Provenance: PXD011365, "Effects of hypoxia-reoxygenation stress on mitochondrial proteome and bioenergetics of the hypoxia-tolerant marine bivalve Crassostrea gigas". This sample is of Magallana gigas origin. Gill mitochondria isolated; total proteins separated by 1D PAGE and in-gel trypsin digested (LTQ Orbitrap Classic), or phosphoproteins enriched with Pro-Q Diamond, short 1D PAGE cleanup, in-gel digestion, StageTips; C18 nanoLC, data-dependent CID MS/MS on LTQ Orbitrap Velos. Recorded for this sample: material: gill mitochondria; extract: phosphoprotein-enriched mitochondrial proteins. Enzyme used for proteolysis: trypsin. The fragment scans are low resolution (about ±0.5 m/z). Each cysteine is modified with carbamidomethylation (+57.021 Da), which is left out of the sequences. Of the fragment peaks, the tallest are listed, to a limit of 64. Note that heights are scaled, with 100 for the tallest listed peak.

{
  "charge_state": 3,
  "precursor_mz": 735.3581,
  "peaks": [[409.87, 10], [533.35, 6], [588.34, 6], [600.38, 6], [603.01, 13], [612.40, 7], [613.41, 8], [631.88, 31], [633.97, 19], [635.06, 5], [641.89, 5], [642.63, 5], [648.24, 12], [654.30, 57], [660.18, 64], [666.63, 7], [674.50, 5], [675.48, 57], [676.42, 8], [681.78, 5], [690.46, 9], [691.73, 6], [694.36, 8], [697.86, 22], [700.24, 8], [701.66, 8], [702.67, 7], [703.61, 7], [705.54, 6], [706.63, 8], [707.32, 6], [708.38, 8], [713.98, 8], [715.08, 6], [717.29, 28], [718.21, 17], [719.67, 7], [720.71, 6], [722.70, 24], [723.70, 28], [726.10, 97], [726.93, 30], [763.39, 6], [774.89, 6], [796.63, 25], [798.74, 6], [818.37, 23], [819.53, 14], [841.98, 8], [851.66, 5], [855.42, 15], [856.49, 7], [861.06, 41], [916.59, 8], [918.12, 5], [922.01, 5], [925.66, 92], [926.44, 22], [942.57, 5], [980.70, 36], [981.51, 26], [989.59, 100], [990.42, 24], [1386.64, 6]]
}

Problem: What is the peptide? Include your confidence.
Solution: LLQEEELSSNDKPSTSEAAR 0.99

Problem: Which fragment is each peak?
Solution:
- y18^2+, 989.59
- y17^2+, 925.66
- y18^3+, 660.18
- y13^2+, 675.48
- y16^2+, 861.06
- y12^2+, 631.88
- y15^2+, 796.63
- y8, 818.37
- y19^3+, 697.86
- b7, 855.42
- y8 iso1, 819.53
- y8^2+, 409.87
- b5, 613.41
- b7 iso1, 856.49
- y5, 533.35
- b12, 1386.64
- y11^2+, 588.34
- b8, 942.57

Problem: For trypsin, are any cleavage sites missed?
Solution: Count: 0.

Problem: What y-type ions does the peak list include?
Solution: y5, y8, y11, y12, y13, y15, y16, y17, y18 and y19.

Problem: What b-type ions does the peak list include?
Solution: b5, b7, b8 and b12.